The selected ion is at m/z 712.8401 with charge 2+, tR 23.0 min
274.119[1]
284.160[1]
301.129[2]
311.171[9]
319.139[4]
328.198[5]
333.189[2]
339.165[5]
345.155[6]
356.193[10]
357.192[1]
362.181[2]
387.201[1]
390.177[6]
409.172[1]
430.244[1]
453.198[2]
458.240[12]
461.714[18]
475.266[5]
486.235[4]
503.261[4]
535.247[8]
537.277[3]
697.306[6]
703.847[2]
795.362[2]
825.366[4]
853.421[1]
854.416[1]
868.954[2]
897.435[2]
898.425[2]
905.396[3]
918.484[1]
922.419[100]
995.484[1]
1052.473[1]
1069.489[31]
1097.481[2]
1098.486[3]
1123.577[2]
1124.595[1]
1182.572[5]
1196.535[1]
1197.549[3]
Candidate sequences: {"GNALFPQC[+57.0215]GFSAR": "99%"}
Mods: carbamidomethylation on C8; Formula: C62H93N19O18S; Theoretical neutral mass: 1423.6667 Da; Mass error: -0.7 ppm; Explained intensity: 74%; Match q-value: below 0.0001; Measured neutral mass: 1423.666 Da
Fragment annotation: 333.189 (y3), 537.277 (y5), 697.306 (y6), 825.366 (y7), 922.419 (y8), 461.714 (y8^2), 1069.489 (y9), 535.247 (y9^2), 1182.572 (y10), 356.193 (b4), 503.261 (b5), 905.396 (y8-NH3), 453.198 (y8-NH3^2), 339.165 (b4-NH3), 486.235 (b5-NH3), 328.198 (a4), 475.266 (a5)

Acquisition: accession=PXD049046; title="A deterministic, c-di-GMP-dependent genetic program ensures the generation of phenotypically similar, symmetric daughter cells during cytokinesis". Species: Myxococcus xanthus. Digestion enzyme: trypsin. Precursors were fragmented using HCD; instrument: Orbitrap Exploris 480.